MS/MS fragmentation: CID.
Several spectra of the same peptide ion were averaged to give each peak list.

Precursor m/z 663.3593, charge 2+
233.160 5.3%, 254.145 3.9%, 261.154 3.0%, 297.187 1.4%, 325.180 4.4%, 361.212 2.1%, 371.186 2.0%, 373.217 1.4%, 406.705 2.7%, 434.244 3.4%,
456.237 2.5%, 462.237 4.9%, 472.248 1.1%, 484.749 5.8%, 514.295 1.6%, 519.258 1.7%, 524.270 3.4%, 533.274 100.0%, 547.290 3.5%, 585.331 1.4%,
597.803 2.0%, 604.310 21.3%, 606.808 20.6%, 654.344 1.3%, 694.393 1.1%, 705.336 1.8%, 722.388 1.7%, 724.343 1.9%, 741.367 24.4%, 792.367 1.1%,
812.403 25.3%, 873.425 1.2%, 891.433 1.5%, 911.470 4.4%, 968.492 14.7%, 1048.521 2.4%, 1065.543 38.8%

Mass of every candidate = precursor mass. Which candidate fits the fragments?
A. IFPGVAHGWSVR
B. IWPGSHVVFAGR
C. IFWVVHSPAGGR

The answer is A. Looking at matched b and y ions, we get 18 for A, 1 for B and 4 for C.

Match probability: 99%
Ions assigned: 233.160 is a2 | 254.145 is internal PGV | 261.154 is b2 | 325.180 is internal PGVA | 361.212 is y3 | 371.186 is y6++ | 406.705 is y7++ | 456.237 is y8++ | 462.237 is internal PGVAH | 484.749 is y9++ | 514.295 is b5 | 519.258 is internal PGVAHG | 524.270 is y10-H2O++ | 533.274 is y10++ | 547.290 is y4 | 585.331 is b6 | 597.803 is y11-H2O++ | 604.310 is y5 | 606.808 is y11++ | 654.344 is parent-H2O++ | 694.393 is a7 | 722.388 is b7 | 724.343 is y6-NH3 | 741.367 is y6 | 812.403 is y7 | 911.470 is y8 | 968.492 is y9 | 1048.521 is y10-NH3 | 1065.543 is y10